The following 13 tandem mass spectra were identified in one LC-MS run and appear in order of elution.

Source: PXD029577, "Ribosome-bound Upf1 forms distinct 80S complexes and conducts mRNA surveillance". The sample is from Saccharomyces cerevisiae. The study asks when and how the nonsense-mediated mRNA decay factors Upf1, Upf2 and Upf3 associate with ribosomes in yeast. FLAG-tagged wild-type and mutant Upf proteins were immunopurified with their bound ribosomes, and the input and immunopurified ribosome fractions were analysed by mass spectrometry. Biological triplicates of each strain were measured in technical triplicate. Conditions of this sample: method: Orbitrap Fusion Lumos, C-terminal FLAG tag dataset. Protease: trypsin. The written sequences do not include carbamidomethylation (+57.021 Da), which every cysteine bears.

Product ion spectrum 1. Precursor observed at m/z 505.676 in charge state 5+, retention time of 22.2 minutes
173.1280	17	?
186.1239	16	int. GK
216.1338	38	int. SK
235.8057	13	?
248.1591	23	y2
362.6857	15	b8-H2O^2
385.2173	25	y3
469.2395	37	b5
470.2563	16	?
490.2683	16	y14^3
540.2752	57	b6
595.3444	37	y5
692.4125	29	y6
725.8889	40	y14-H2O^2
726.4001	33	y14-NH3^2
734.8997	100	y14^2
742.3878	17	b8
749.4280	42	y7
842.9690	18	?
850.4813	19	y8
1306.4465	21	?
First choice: DGKPAATTVSKPAEALHTGPPIHTK (confidence 0.90)
Protein match: Autophagy-related protein 33 (ATG33, Q06485); Stretches of unproven order: D1-A5, V9-K11, P12-H17, P21-I22, T24-K25

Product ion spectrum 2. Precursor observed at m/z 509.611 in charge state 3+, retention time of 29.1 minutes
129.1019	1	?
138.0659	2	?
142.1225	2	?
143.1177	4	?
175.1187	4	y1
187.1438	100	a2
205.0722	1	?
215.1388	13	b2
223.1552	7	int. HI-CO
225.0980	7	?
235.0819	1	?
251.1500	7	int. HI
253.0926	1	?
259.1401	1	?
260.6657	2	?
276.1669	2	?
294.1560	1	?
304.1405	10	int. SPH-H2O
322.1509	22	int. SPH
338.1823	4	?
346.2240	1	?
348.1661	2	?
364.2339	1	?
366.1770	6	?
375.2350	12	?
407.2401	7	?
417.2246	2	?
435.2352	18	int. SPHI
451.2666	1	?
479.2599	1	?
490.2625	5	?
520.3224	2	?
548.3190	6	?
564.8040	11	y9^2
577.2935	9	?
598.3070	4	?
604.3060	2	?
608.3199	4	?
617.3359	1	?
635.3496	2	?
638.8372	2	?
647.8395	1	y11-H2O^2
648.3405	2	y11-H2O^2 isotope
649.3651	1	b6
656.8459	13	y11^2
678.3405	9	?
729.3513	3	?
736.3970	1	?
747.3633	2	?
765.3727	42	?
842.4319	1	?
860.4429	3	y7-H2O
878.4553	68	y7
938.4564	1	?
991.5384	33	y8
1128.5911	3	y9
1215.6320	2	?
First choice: ITSPHIQFSRGQR (confidence 0.85)
Protein match: Protein SIA1 (SIA1, Q12212); Stretches of unproven order: I1-T2, S3-P4, Q7-Q12

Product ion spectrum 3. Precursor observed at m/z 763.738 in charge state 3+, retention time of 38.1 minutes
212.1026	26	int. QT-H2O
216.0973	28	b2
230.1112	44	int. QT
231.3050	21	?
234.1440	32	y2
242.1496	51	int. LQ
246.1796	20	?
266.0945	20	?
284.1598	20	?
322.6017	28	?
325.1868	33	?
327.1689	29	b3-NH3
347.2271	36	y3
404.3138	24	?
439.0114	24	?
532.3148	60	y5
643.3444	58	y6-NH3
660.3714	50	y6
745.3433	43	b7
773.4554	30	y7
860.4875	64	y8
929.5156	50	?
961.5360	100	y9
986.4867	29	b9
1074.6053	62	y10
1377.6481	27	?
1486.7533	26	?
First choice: SQKNESALQTQITSLQGQISK (confidence 0.99)
Protein match: Styryl dye vacuolar localization protein 3 (SVL3, Q03088); Stretches of unproven order: S1-Q2, K3-A7, L8-Q9, T10-Q11, G17-Q18, S20-K21

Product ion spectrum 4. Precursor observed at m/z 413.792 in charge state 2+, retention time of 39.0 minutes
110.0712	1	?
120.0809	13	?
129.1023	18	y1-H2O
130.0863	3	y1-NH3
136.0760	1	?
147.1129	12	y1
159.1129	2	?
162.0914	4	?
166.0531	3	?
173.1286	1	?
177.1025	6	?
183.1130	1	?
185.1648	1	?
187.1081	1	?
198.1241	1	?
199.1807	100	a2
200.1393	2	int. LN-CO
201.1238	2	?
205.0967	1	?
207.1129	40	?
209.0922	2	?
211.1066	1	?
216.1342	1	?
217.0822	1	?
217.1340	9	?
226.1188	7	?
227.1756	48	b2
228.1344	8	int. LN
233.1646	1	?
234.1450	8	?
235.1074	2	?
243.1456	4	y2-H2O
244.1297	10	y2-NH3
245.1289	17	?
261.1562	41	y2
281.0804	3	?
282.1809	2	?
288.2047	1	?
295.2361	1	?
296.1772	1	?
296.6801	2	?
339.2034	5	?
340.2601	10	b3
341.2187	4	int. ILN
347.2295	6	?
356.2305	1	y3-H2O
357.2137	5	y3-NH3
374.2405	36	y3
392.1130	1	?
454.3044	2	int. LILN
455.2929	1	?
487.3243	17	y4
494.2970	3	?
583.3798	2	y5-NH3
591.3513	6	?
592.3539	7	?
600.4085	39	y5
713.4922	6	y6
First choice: LILILNK (confidence 0.95)
Stretches of unproven order: none

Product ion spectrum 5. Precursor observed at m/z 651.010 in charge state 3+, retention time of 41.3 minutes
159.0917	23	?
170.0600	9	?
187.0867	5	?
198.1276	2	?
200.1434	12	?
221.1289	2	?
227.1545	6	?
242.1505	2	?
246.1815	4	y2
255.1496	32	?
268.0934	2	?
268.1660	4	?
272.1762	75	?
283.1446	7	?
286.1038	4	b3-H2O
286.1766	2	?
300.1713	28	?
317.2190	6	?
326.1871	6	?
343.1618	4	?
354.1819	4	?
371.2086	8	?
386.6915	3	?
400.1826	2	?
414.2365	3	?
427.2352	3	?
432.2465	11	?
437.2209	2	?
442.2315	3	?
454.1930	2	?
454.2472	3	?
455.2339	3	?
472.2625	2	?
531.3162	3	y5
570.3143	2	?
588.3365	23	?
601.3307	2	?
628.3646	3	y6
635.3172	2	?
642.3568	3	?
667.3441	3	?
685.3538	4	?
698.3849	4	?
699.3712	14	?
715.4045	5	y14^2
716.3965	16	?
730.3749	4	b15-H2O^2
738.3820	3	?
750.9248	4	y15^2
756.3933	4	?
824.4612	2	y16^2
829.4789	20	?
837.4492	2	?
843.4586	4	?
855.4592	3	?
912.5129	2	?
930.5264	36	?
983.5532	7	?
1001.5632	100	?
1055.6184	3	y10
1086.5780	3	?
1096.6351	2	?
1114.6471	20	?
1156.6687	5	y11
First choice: DSTFASSVTGTLRPGDLVK (confidence 0.90)
Protein match: Probable metalloprotease ARX1 (ARX1, Q03862); Stretches of unproven order: D1-T3, S6-V8, G10-R13, G15-L17, V18-K19
Further peaks fit a co-eluting peptide: HTELPGHFIGLNTVDKLEESPLR [z=4] - y5 601.3307; b6 635.3172; y7 843.4586; y9 1086.5780

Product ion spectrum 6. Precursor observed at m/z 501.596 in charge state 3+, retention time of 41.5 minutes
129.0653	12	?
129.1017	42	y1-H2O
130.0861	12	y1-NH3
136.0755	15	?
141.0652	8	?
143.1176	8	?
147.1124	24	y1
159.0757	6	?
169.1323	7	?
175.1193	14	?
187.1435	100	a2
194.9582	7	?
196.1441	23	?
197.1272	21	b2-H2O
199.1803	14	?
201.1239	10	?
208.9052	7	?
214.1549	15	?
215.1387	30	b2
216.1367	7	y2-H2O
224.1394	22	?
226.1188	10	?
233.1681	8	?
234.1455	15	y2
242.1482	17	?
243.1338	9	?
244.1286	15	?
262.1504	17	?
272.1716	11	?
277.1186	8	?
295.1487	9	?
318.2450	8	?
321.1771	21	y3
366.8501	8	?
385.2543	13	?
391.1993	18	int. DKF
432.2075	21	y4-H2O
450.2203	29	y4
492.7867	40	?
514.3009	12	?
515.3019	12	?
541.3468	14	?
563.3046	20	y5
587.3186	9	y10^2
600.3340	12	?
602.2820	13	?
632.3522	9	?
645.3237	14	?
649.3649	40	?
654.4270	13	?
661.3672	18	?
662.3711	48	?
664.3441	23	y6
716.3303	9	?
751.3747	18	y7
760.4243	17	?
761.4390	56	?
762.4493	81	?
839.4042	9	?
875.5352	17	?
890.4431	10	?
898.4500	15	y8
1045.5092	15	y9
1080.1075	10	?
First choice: TLDKFFSTIESSK (confidence 0.99)
Protein match: Ribosome quality control complex subunit 2 (RQC2, Q12532); Stretches of unproven order: T1-L2
Further peaks fit a co-eluting peptide: GALLNQFIK [z=2] - b2 129.0653; b3 242.1482; y5 649.3649; y6 762.4493; y7 875.5352

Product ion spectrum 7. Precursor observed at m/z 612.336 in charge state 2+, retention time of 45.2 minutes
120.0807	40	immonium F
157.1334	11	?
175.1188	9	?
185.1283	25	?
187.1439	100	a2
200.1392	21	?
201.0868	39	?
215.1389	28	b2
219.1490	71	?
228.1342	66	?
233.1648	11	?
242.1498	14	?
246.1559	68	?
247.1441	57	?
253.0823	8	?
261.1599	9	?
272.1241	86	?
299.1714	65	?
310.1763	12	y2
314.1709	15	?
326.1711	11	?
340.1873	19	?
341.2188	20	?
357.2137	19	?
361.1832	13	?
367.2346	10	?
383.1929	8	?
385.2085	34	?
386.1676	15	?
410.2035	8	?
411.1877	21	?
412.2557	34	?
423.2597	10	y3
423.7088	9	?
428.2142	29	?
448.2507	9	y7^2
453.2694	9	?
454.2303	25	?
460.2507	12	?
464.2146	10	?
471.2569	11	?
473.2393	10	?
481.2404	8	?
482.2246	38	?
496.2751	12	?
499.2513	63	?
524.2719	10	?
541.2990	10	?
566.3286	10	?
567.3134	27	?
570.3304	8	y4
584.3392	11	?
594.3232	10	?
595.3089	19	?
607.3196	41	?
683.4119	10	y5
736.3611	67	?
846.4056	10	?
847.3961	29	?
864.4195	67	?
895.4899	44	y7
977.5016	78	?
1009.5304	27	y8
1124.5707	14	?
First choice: TLNPDLFLYK (confidence 0.99)
Protein match: DNA-directed RNA polymerase III subunit RPC3 (RPC82, P32349); Stretches of unproven order: T1-L2, P4-D5, Y9-K10

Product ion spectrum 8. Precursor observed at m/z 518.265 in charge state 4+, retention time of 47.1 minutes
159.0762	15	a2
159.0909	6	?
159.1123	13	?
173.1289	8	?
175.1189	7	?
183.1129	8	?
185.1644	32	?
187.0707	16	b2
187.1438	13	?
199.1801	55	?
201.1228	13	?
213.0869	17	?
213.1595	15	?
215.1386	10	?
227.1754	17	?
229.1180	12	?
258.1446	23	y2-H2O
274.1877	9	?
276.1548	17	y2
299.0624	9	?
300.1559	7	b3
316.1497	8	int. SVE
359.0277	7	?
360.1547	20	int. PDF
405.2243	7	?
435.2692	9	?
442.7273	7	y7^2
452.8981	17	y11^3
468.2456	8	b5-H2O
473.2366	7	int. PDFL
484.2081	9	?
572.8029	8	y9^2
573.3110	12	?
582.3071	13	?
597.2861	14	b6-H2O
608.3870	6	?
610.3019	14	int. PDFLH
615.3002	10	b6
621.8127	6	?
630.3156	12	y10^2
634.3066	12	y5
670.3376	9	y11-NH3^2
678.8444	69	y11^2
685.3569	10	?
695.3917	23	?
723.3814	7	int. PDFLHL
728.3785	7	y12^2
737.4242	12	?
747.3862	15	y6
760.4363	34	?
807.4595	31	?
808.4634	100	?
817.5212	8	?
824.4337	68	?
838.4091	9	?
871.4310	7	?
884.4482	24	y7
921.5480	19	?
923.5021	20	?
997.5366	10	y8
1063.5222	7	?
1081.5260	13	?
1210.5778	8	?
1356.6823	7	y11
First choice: GELSVEVPDFLHLDKDEK (confidence 0.99)
Protein match: Large ribosomal subunit protein uL6m (MRPL6, P32904); Stretches of unproven order: G1-E2, S4-E6, D14-D16, E17-K18

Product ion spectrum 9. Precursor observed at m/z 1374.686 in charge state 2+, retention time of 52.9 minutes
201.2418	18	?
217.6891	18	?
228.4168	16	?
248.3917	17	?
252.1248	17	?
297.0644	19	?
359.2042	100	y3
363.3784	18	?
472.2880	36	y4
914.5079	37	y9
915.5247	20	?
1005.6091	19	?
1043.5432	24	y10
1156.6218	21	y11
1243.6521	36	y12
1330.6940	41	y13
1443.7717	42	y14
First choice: GVEYLDLEEEQLSSLEGSQGLIPSR (confidence 0.90)
Protein match: Mitochondrial import inner membrane translocase subunit TIM23 (TIM23, P32897); Stretches of unproven order: G1-Q11, G17-L21, P23-R25

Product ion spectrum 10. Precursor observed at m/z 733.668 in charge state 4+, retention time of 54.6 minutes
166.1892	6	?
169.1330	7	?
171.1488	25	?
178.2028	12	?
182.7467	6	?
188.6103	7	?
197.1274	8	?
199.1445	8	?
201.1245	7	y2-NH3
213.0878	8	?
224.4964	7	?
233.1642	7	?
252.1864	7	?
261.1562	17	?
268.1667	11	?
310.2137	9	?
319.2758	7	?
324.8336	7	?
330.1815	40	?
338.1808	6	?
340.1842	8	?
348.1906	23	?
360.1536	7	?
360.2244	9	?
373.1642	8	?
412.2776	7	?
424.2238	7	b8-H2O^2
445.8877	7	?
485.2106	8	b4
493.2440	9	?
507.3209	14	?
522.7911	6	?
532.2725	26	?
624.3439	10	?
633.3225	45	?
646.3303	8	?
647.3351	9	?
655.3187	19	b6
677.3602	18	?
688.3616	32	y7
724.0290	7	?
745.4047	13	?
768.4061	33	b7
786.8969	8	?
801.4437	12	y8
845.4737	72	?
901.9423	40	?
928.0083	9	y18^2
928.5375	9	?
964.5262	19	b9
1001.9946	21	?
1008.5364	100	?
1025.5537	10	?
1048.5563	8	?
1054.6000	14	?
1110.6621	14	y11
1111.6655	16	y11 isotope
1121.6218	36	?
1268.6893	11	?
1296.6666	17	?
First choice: AFHELGIPVIPNPSHIVPVLIGNADLAK (confidence 0.90)
Protein match: 5-aminolevulinate synthase, mitochondrial (HEM1, P09950); Stretches of unproven order: A1-E4, L5-G6, P8-V9, P11-V17, P18-L20, G22-K28

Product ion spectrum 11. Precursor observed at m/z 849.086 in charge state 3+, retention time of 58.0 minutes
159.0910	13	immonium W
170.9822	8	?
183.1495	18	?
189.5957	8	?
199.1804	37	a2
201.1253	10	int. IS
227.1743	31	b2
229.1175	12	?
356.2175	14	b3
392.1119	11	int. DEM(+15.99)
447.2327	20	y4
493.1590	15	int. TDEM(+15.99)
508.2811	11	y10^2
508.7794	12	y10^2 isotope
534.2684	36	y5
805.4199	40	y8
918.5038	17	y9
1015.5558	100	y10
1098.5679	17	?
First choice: LIEFGFTDEM(+15.99)IAM(+15.99)PISALSGGWK (confidence 0.90)
Protein match: Elongation factor 3A (YEF3, P16521); Stretches of unproven order: F4-M13, S16-L18, G20-K23

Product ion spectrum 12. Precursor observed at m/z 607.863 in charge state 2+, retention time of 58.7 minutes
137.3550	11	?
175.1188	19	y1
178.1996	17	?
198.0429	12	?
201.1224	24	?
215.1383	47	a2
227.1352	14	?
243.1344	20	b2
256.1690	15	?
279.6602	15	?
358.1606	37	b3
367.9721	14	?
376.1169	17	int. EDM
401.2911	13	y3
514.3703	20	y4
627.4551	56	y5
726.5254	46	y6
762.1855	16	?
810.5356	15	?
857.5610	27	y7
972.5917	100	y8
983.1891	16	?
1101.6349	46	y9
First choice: IEDMVLLLLR (confidence 0.99)
Protein match: 3-hydroxy-3-methylglutaryl-coenzyme A reductase 1 (HMG1, P12683); Stretches of unproven order: none

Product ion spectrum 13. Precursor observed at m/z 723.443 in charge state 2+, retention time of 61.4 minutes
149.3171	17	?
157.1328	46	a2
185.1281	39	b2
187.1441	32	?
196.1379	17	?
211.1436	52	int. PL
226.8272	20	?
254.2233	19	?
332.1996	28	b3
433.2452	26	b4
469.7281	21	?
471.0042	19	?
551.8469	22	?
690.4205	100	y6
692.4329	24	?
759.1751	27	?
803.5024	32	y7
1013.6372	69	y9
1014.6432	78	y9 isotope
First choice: ALFTPLIPVSFLK (confidence 0.90)
Protein match: E3 ubiquitin-protein ligase ITT1 (ITT1, Q04638); Stretches of unproven order: A1-L2, P5-L6, P8-K13